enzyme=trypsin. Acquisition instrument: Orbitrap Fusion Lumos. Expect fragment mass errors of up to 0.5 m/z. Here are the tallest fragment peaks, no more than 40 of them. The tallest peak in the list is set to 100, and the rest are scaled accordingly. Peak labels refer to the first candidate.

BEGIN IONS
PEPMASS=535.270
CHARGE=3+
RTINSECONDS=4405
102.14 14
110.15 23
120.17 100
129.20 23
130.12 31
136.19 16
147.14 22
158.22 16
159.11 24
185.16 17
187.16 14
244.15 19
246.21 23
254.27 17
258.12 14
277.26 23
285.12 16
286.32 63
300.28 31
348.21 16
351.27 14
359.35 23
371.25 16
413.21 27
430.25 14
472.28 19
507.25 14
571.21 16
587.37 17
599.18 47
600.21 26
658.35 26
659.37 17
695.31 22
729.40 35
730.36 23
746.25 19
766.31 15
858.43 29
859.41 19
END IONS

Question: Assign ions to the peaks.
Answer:
  147.14 y1+ +K
  246.21 y2+ +V
  359.35 y3+ +I
  472.28 y4+ +L
  587.37 y5+ +D
  658.35 y6+ +A
  858.43 y8+ +EA
  430.25 y8++
  285.12 b2+ +HM(ox)
  413.21 b3+ +Q
  599.18 b4+ +W
  300.28 b4++
  746.25 b5+ +F
  571.21 a4+
  729.40 y7+ or b12++
  120.17 immonium F
  159.11 immonium W
  859.41 y8+ iso1

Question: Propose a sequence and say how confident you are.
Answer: HM(ox)QWFEAADLIVK
Probability correct: 99%
Alternative assignments: none